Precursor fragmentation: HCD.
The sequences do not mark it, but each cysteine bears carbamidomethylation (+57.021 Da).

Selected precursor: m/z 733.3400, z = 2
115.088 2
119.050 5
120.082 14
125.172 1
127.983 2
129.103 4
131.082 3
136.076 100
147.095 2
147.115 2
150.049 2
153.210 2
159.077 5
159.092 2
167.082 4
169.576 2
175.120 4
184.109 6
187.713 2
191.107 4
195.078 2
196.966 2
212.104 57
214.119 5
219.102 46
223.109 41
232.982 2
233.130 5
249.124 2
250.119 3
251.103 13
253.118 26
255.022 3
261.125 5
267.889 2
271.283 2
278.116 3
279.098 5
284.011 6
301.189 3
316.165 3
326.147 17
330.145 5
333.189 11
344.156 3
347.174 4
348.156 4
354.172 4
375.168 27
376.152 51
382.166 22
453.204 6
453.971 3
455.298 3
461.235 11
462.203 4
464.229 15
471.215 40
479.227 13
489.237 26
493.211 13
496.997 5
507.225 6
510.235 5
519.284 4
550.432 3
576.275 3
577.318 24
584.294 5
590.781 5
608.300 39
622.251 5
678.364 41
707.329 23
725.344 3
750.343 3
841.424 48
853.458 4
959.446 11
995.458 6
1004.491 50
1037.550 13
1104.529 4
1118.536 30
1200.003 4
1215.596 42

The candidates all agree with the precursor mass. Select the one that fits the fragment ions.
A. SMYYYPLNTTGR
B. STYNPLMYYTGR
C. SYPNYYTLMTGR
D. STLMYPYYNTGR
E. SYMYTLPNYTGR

C
Looking at matched b and y ions, we get 3 for A, 2 for B, 13 for C, 2 for D and 7 for E.

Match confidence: high, 90%
Identified fragments:
ion	m/z
y1	175.120
y3	333.189
y4	464.229
y5	577.318
y6	678.364
y7	841.424
y8	1004.491
y9	1118.536
y10	1215.596
y10(2+)	608.300
b2	251.103
b3	348.156
b4	462.203
y3-NH3	316.165
b3-H2O	330.145
a2	223.109
int(TG-CO)	131.082
int(TG)	159.077
int(PN-CO)	184.109
int(PN)	212.104
int(YP-CO)	233.130
int(NY-CO)	250.119
int(YP)	261.125
int(NY)	278.116
int(YPN)	375.168
imm Y	136.076